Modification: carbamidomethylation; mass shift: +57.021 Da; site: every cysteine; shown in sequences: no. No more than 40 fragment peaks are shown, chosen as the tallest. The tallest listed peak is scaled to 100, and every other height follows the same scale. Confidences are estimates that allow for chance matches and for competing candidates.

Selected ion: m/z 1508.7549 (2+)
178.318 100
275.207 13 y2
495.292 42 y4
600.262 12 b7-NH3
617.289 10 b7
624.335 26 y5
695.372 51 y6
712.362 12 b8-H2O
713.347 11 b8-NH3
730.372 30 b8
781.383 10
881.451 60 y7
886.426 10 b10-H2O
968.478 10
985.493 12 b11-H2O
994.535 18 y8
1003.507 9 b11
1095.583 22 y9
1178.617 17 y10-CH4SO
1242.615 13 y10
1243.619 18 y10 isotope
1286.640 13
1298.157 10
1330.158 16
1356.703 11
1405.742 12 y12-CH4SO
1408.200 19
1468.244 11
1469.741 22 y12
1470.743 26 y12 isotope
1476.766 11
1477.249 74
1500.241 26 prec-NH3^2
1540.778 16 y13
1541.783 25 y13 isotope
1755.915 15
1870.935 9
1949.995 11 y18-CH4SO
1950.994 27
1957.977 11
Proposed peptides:
  TTGVSGNLSSVGSDTLANLM(ox)TLWAEGYKK | strong
Mods: oxidation on M20
Molecular formula: C130H210N34O46S
Theoretical neutral mass: 3015.4859 Da
Matched intensity: 60%
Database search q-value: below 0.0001
Precursor neutral mass: 3015.495 Da
Stretches of unproven order: T1-N7, S9-V11, G12-L16, N18-L19, G26-Y27

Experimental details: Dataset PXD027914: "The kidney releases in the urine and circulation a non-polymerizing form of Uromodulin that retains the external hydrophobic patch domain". Sample details: organism: Homo sapiens; method: Orbitrap Fusion Lumos, trypsin digest, EThcD. Protein cleavage by trypsin. Which fragmentation method? HCD.